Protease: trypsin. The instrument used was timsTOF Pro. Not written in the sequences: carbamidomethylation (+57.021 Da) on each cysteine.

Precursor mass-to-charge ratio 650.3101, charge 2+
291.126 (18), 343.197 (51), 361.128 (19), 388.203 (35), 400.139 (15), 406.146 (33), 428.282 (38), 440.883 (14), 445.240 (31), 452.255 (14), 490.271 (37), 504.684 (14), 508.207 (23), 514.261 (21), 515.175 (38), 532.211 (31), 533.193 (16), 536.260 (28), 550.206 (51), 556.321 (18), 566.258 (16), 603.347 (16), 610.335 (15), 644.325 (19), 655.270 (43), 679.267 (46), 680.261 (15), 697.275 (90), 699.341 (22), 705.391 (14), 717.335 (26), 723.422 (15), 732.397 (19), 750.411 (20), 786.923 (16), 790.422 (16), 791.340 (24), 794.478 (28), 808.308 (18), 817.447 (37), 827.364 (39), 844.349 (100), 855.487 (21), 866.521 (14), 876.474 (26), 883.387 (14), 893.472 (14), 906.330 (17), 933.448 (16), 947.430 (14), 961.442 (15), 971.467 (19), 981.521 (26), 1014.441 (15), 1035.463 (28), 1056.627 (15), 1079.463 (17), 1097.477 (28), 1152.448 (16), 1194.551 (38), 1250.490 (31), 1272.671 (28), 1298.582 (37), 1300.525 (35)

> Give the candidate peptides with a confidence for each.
{"AITGIFFGSDTGN": "99%"}

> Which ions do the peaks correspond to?
291.13: y3
343.20: b4
533.19: y6-NH3
550.21: y6
603.35: b6
679.27: y7-H2O
680.26: y7-NH3
697.28: y7
732.40: b7-H2O
750.41: b7
844.35: y8
876.47: b9-H2O
1014.44: y10
1097.48: y11-H2O

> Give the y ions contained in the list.
y3, y6, y7, y8 and y10.

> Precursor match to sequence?
m/z (calc) = 650.3144; error = -6.6 ppm.

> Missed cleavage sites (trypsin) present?
There are none.